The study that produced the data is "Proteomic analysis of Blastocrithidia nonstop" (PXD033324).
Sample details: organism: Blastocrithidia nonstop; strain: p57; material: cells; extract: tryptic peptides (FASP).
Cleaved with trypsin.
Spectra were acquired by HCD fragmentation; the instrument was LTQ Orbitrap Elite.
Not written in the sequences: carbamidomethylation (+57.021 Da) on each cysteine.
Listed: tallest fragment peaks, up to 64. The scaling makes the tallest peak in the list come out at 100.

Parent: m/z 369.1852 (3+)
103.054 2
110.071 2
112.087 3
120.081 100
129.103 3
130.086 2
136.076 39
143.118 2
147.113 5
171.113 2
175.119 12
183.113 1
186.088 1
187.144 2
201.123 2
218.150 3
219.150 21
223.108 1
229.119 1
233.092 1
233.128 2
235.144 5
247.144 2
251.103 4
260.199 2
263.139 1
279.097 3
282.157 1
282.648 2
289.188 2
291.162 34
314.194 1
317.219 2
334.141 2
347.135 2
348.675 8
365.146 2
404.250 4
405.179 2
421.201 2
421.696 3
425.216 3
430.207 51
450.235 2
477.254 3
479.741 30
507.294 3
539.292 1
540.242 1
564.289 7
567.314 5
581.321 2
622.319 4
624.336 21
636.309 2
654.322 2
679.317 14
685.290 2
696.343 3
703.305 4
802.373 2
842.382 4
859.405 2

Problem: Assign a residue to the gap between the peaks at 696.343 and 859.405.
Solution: Spacing 163.062 -> tyrosine (Y), residue mass 163.063.

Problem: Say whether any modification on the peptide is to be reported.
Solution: No, nothing to report.

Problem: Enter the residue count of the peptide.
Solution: 8 residues.

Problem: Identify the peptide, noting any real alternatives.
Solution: FVYDSYRR (99%)

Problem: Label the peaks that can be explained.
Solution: 112.087 (imm(R-NH3)), 120.081 (imm(F)), 136.076 (imm(Y)), 175.119 (y1), 219.150 (a2), 223.108 (SY-CO internal), 233.092 (SY-H2O internal), 235.144 (VY-CO internal), 247.144 (b2), 251.103 (SY internal), 263.139 (VY internal), 279.097 (YD internal), 282.157 (y4-H2O²⁺), 282.648 (y4-NH3²⁺), 291.162 (y4²⁺), 314.194 (y2-NH3), 348.675 (y5²⁺), 421.201 (y6-H2O²⁺), 421.696 (y6-NH3²⁺), 430.207 (y6²⁺), 477.254 (y3-NH3), 479.741 (y7²⁺), 564.289 (y4-NH3), 581.321 (y4), 679.317 (y5-NH3), 696.343 (y5), 842.382 (y6-NH3), 859.405 (y6)

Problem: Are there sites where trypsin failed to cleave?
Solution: The peptide has 1, after R7.